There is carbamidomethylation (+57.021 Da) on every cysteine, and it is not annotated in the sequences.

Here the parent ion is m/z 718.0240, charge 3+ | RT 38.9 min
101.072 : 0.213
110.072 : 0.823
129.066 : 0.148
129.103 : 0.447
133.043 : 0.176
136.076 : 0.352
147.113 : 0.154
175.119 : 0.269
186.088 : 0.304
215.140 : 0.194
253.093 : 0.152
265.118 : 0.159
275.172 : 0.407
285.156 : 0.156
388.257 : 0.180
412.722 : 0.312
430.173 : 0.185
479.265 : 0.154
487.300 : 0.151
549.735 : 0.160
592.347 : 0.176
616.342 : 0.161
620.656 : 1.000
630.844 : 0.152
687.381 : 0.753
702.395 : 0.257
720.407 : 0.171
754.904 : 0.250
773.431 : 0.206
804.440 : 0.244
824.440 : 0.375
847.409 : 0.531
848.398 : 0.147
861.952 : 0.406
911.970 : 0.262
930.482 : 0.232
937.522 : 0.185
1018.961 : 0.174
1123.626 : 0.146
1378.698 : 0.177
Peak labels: 110.072 [imm H] | 136.076 [imm Y] | 175.119 [y(1)+] | 253.093 [internal HD] | 265.118 [a(2)+] | 412.722 [y(7)++] | 430.173 [b(3)+] | 487.300 [y(4)+] | 549.735 [b(9)-H2O++] | 616.342 [y(5)+] | 620.656 [y(16)+++] | 630.844 [y(11)++] | 687.381 [y(6)+] | 754.904 [y(13)++] | 804.440 [y(14)++] | 824.440 [y(7)+] | 861.952 [y(15)++] | 930.482 [y(16)++] | 937.522 [y(8)+] | 1123.626 [y(10)+]
Best candidate: YEHDVTFHSVLHAEKPSR (almost certain, 99%)
PTMs: none
Organism: Homo sapiens
Residues the ladder does not order: Y1-E2, T6-F7, S9-V10, K15-S17

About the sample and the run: Species sampled: Homo sapiens. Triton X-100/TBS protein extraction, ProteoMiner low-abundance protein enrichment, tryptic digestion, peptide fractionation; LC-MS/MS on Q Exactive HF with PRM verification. Conditions of this sample: material: bladder tissue; method: LC-MS/MS, Q Exactive HF. enzyme=trypsin. Fragmentation type: HCD.